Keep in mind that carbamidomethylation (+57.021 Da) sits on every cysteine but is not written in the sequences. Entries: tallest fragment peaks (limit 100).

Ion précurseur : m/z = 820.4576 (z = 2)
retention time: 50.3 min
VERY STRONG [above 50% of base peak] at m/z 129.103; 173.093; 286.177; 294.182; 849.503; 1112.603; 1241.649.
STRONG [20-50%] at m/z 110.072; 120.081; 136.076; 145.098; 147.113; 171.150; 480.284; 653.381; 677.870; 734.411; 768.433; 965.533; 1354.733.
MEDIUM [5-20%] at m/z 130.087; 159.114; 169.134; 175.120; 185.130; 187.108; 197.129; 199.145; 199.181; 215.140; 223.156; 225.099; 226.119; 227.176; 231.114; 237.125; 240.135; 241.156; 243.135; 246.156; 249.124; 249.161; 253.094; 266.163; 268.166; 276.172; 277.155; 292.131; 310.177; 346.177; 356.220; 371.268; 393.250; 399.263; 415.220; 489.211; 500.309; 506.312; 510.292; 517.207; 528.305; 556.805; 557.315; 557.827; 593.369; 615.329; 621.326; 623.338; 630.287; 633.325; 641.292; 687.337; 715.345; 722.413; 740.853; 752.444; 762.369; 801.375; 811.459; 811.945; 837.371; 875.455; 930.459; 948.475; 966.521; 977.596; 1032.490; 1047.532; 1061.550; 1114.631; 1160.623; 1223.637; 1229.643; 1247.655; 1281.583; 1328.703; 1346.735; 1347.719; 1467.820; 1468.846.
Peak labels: immonium F = 120.081, y1-18 = 129.103, y1-17 = 130.087, a2 = 145.098, y1 = 147.113, internal-SV-28 = 159.114, b2 = 173.093, internal-AL = 185.130, internal-SV = 187.108, internal-LL-28 = 199.181, internal-LE-28 = 215.140, internal-LL = 227.176, internal-LE = 243.135, b3-18 = 268.166, y2-18 = 276.172, y2-17 = 277.155, b3 = 286.177, y2 = 294.182, internal-LLE = 356.220, a4 = 371.268, y3 = 393.250, b4 = 399.263, y4 = 480.284, a5 = 500.309, b5-18 = 510.292, b5 = 528.305, y9^2+ = 556.805, y5 = 593.369, b11-18^2+ = 615.329, y10^2+ = 621.326, y11^2+ = 677.870, y6 = 722.413, y12^2+ = 734.411, parent-17^2+ = 811.945, y8 = 965.533, b9 = 1047.532, y9 = 1112.603, b10 = 1160.623, y10-18 = 1223.637, b11-18 = 1229.643, y10 = 1241.649, b11 = 1247.655, b12-18 = 1328.703, b12 = 1346.735, y11 = 1354.733, y12 = 1467.820
Peptide call: TALLEFDKELSVFK
Confidence: highly likely, 90%
Modified residues: none; Precursor error: +8.4 ppm; Bond coverage: 11 of 13; From protein: Inositol polyphosphate-5-phosphatase A (INPP5A, Q14642); Residues: 300-313; Organism: Homo sapiens; Precursor neutral mass: 1638.901 Da; Order not fixed by the main ion series: T1-A2, D7-K8

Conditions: The sample material stems from Homo sapiens. These are HCD spectra.